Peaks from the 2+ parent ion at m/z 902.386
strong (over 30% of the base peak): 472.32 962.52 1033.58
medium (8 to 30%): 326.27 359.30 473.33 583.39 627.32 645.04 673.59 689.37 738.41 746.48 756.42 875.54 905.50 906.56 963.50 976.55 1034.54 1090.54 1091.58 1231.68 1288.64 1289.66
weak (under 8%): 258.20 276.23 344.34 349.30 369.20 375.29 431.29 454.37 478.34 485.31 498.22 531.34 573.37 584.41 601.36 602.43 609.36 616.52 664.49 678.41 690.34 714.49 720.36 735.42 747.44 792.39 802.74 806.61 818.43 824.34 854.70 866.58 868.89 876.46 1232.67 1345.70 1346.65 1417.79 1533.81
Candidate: EAEEGPTGASE(cam)SQDSPR - very low; alternatively E(cam)AEEGPTGASESQDSPR - very low; alternatively EAEEGPTGASESQD(cam)SPR - very low; alternatively EAE(cam)EGPTGASESQDSPR - very low
Positional isomers that this scan does not fully resolve.
Explained peaks, taking the likeliest candidate:
359.30: y3
431.29: a4
498.22: b5-H2O
602.43: y5
645.04: y12^2+
673.59: y13^2+
689.37: y6
690.34: y6 iso1
714.49: b7
824.34: b9-H2O
875.54: y7
876.46: y7 iso1
962.52: y8
963.50: y8 iso1
1033.58: y9
1034.54: y9 iso1
1090.54: y10
1091.58: y10 iso1
1288.64: y12
1289.66: y12 iso1
1345.70: y13
1346.65: y13 iso1

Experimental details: Origin (species): Homo sapiens. Conditions of this sample: strain: MDA-MB-231; material: cells; extract: avidin pulldown of biotinylated proteins. Proteins were subjected to digestion with trypsin. These spectra were measured on LTQ Orbitrap Velos. Fragment m/z values are accurate only to about 0.5.